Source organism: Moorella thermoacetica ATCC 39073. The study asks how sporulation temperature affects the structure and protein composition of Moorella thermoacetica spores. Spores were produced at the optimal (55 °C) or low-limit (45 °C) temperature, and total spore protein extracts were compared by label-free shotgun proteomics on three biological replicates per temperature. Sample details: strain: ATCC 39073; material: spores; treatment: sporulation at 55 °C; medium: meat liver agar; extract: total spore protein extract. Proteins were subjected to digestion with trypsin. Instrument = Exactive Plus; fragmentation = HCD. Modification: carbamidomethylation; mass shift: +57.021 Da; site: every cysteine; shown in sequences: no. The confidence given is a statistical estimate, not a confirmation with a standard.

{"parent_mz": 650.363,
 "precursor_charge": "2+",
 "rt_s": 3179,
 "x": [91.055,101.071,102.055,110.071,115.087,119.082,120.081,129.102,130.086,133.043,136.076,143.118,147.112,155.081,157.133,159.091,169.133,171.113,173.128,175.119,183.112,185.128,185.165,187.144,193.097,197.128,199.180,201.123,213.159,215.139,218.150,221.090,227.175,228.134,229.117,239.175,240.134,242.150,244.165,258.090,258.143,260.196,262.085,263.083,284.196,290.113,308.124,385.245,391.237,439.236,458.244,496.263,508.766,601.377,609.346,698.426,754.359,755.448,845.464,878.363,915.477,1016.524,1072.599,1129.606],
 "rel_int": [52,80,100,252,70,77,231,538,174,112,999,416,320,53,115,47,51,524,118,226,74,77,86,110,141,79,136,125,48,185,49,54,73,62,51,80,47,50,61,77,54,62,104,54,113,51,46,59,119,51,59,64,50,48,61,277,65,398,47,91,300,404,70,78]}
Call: VAITCGPPIMIK [99%]
Calculated monoisotopic mass: 1298.7091 Da | Explained intensity: 46% | Bonds covered: 9 of 11 | Observed mass: 1298.711 Da
Ions assigned:
- y1-H2O, 129.10
- y1-NH3, 130.09
- immonium C(cam), 133.04
- a2, 143.12
- y1, 147.11
- b2, 171.11
- y2, 260.20
- b3, 284.20
- b4, 385.25
- y3, 391.24
- int. PPIM, 439.24
- y8^2, 458.24
- y9^2, 508.77
- y5, 601.38
- y6, 698.43
- y7, 755.45
- y8, 915.48
- y9, 1016.52
- y10, 1129.61